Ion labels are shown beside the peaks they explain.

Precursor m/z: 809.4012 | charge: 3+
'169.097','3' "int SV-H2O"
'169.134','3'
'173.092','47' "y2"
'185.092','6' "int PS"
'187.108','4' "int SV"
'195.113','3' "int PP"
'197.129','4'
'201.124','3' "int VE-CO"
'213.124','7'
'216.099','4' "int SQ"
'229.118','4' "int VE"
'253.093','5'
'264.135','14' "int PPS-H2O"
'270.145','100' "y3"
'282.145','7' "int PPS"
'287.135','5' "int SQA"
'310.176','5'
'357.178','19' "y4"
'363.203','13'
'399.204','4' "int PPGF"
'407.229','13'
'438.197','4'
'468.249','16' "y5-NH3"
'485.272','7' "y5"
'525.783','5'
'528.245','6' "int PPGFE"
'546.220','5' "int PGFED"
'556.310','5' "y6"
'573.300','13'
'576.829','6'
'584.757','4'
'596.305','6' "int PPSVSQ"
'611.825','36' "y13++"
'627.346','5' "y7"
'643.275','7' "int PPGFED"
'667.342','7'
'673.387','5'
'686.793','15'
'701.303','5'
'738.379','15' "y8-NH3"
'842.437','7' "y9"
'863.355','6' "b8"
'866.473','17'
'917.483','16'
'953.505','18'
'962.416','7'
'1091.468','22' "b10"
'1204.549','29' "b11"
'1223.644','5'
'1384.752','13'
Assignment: GPPGFEDYVELPPSVSQAAKSPPG - high, 90%
Modified residues: none | Error: +0.7 ppm | Protein match: Cytokine receptor common subunit beta (Csf2rb, P26955) | Taxon: Mus musculus | Observed mass: 2425.182 Da

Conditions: The workflow contained no protease digestion step. Spectrometer: Q Exactive.